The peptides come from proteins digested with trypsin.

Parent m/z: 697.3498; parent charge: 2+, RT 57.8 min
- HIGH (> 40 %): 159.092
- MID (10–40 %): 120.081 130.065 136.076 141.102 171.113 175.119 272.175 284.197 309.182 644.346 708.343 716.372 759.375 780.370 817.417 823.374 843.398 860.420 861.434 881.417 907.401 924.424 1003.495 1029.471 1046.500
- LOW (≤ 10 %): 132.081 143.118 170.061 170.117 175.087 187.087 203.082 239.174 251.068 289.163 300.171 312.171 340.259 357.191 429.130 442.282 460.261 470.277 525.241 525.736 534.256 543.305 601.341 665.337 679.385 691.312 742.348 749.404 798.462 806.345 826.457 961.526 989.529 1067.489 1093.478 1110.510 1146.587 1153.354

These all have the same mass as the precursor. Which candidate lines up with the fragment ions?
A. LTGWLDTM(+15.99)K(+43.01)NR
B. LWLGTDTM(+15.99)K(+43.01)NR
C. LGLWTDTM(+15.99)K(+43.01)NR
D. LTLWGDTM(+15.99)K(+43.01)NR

Result: C, LGLWTDTM(+15.99)K(+43.01)NR.

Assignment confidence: 90%
Peak annotations: 143.118 = a2, 159.092 = imm. W, 171.113 = b2, 175.119 = y1, 284.197 = b3, 289.163 = y2, 357.191 = internal GLW, 442.282 = a4, 460.261 = y3, 470.277 = b4, 644.346 = y5-CH4SO, 691.312 = y5-NH3, 708.343 = y5, 759.375 = y6-CH4SO, 806.345 = y6-NH3, 823.374 = y6, 860.420 = y7-CH4SO, 907.401 = y7-NH3, 924.424 = y7, 1046.500 = y8-CH4SO, 1093.478 = y8-NH3, 1110.510 = y8